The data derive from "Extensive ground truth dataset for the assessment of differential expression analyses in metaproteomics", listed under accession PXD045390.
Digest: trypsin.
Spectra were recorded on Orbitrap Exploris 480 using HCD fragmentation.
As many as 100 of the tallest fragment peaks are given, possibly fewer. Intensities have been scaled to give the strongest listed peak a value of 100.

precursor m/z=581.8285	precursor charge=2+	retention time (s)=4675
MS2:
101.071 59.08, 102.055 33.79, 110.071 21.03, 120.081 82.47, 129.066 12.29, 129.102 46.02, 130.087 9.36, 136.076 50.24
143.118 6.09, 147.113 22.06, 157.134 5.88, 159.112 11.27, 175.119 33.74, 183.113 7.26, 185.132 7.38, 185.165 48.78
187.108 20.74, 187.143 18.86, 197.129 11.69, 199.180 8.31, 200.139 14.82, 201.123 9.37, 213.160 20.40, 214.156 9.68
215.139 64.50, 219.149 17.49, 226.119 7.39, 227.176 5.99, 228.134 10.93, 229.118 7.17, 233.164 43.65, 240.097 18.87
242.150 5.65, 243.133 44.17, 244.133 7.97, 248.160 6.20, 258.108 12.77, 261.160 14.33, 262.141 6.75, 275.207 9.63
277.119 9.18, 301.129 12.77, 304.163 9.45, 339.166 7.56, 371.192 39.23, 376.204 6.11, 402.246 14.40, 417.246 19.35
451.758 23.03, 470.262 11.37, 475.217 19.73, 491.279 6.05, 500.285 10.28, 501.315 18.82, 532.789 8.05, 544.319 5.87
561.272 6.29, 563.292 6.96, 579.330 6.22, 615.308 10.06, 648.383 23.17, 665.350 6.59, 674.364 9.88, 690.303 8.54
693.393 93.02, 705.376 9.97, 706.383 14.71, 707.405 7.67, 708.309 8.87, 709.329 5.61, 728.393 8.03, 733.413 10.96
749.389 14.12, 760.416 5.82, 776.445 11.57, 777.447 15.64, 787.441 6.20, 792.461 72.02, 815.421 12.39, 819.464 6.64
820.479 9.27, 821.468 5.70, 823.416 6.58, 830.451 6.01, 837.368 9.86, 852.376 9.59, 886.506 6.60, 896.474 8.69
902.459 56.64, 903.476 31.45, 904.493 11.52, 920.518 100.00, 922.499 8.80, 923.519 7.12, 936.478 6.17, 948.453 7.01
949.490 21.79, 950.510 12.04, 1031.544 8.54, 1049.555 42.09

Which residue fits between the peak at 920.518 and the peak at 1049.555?
The match is glutamate (E): gap 129.037, residue mass 129.043.

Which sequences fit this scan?
#1 IEQVIYLER | 0.99

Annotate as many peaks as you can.
101.071 imm Q; 102.055 imm E; 136.076 imm Y; 175.119 y_1; 215.139 a_2; 243.133 b_2; 304.163 y_2; 371.192 b_3; 417.246 y_3; 451.758 y_7-H2O²⁺; 470.262 b_4; 693.393 y_5; 728.393 b_6-H2O; 792.461 y_6; 920.518 y_7; 1031.544 y_8-H2O; 1049.555 y_8
Probably mixed in: YHFTSAEQQFVNLR/3 at m/z 580.62, with 301.129 b_2; 402.246 y_3; 501.315 y_4; 648.383 y_5; 776.445 y_6